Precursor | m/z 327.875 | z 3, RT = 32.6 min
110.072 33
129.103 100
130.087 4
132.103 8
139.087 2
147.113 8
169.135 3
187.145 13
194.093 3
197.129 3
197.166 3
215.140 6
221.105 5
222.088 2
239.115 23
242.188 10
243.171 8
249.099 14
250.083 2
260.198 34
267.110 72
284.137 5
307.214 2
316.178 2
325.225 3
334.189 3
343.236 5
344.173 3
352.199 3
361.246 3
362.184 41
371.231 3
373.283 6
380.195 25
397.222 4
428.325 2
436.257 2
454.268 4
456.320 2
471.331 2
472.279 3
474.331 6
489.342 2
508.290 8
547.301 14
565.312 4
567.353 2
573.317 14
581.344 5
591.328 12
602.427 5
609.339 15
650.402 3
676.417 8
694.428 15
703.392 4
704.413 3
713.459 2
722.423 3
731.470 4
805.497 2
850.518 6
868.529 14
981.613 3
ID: HEIKTIKI (near certain, 99%)
Mods: none
Theoretical neutral mass: 980.6019 Da
Backbone bonds with an ion: 6 of 7
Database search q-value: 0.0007
From protein: Procollagen-lysine,2-oxoglutarate 5-dioxygenase 2 (PLOD2, O00469)
Organism: Homo sapiens
Residues the ladder does not order: H1-E2
Peak assignments: 110.072 [imm. H]; 132.103 [y1]; 187.145 [y3²⁺]; 197.129 [int(TI-H2O)]; 215.140 [int(TI)]; 239.115 [a2]; 242.188 [y2-H2O]; 243.171 [y2-NH3]; 249.099 [b2-H2O]; 260.198 [y2]; 267.110 [b2]; 325.225 [int(IKT-H2O)]; 343.236 [int(IKT)]; 352.199 [a3]; 362.184 [b3-H2O]; 371.231 [int(EIK)]; 373.283 [y3]; 380.195 [b3]; 456.320 [y4-H2O]; 471.331 [int(KTIK)]; 472.279 [int(EIKT)]; 474.331 [y4]; 508.290 [b4]; 581.344 [a5]; 591.328 [b5-H2O]; 602.427 [y5]; 609.339 [b5]; 694.428 [a6]; 704.413 [b6-H2O]; 722.423 [b6]; 850.518 [b7]; 981.613 [p]

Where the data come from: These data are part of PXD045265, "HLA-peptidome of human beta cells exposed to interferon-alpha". Species sampled: Homo sapiens. Conditions of this sample: strain: ECN90 beta-cell line; material: pancreatic beta cells; treatment: interferon-alpha; fraction: odd HPLC fractions pool. Proteolytic digestion was not part of the sample preparation. Run on Q Exactive HF.